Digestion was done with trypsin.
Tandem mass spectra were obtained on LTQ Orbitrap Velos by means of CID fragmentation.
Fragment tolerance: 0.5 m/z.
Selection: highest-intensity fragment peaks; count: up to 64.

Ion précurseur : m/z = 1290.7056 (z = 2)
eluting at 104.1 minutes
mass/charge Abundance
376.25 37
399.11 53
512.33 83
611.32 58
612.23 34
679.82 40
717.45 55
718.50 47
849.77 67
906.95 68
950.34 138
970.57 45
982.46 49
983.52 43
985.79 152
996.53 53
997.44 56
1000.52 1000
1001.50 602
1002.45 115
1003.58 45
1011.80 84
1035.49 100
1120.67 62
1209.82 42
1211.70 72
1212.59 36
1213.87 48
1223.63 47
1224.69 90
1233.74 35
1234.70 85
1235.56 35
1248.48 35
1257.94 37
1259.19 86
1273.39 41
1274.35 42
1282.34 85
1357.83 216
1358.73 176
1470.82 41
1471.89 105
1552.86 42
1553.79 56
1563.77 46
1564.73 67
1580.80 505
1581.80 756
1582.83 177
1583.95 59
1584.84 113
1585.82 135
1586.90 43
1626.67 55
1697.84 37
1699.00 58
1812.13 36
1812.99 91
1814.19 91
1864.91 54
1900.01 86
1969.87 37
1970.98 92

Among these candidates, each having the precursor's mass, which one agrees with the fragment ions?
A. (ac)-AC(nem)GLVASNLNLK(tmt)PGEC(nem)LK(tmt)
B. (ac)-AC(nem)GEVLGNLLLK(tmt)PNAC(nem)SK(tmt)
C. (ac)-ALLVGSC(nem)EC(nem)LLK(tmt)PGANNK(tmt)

Best fit: A

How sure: confident, 99%
Labelled peaks:
1000.52  y6
1001.50  y6 isotope
1580.80  b12
1357.83  y7
1358.73  y7 isotope
985.79  y13^2+
950.34  y12^2+
1585.82  y9 isotope
1584.84  y9
1035.49  y14^2+
512.33  b4
849.77  y10^2+
611.32  b5
717.45  y3
996.53  b9
399.11  b3
982.46  y6-18
1223.63  b11
1563.77  b12-17
1552.86  a12
1470.82  y8
1697.84  y10
376.25  y1
1812.13  y11